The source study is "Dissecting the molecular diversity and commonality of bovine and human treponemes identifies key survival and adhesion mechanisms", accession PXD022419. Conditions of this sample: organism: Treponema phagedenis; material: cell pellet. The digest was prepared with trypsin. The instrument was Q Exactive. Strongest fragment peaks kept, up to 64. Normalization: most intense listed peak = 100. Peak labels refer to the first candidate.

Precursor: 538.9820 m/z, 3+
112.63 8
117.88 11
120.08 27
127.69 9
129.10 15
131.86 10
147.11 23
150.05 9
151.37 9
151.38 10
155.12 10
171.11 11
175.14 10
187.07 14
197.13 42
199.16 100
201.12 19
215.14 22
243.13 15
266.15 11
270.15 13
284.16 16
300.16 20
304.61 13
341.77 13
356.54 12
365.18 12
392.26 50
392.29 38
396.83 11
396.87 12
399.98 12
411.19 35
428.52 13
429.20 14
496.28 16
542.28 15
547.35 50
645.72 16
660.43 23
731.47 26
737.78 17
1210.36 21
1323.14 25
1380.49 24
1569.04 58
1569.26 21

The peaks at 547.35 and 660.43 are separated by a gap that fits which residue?
The step is 113.08; leucine or isoleucine (L/I) has residue mass 113.08 and matches it.

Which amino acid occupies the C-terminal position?
Lysine (K)

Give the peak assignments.
147.11 y1 +K
547.35 y5
660.43 y6 +L
731.47 y7 +A
243.13 b2 +EI
429.20 b4 +AD
542.28 b5 +I
129.10 y1-H2O
411.19 b4-H2O
215.14 a2
300.16 internal IAD

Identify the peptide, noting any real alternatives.
#1 EIADILTQALSTVIK [99%]